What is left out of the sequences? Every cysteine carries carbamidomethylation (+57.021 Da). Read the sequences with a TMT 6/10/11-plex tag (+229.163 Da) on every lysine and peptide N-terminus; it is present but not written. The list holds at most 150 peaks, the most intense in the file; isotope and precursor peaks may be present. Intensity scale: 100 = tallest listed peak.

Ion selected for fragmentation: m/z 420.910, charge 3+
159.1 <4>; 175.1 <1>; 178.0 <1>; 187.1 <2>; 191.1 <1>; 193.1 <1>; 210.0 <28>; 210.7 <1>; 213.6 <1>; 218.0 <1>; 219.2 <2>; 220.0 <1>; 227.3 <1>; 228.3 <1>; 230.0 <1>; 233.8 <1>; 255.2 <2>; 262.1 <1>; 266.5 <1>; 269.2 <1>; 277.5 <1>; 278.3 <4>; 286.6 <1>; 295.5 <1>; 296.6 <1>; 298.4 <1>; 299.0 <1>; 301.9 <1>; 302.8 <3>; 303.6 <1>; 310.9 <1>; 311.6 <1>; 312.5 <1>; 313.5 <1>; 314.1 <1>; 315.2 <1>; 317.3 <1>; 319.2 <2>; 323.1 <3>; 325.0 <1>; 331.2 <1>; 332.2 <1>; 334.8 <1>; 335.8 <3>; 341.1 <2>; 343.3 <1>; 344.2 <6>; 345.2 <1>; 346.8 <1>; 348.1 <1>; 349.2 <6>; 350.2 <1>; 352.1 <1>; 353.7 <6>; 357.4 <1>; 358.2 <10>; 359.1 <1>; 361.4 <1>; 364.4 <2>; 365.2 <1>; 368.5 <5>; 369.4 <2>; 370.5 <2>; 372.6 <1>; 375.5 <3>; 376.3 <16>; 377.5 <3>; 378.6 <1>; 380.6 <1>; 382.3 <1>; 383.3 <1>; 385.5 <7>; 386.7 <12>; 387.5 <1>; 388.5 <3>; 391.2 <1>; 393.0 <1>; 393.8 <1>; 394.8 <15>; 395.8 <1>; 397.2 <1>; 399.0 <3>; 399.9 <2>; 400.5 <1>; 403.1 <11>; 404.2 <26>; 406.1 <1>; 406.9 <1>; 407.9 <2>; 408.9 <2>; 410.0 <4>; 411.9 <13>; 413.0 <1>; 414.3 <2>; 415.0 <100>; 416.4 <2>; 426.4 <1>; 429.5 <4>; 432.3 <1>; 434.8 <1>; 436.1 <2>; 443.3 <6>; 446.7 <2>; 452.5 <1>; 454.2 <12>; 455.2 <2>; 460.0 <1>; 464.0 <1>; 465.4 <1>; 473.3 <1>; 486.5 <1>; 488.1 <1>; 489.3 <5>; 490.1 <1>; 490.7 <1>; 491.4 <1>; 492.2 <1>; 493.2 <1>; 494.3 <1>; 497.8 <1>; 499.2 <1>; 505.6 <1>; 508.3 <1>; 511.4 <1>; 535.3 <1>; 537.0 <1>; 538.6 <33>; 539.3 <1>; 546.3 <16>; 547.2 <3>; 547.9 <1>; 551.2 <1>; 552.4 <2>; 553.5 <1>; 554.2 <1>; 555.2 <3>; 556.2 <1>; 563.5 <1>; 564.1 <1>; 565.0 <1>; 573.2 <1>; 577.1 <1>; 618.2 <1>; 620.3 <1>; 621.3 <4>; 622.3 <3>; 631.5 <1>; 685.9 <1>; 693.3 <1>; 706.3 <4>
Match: SHTCGLK - very strong
Modifications: only the fixed ones; Formula: C48[13C]8H95N13[15N]2O15S; Calculated mass: 1259.7062 Da; Species: Mus musculus; Residues whose order the peaks leave open: S1-H2
Fragment ions:
y4^2+ 353.7
b4^2+ or y1-H2O 358.2
y1 376.3
y1 isotope 377.5
b5^2+ 386.7
y5^2+ 404.2
precursor-H2O^3+ 415.0
b6^2+ 443.3
b2 454.2
b2 isotope 455.2
y2 489.3
y2 isotope 490.1
y3 546.3
y3 isotope 547.2
b3 555.2
b3 isotope 556.2
y4 706.3

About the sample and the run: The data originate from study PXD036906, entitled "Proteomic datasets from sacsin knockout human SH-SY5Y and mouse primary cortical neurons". Source organism: Mus musculus. enzyme=trypsin. Fragmented by CID. Fragment m/z values are accurate only to about 0.5.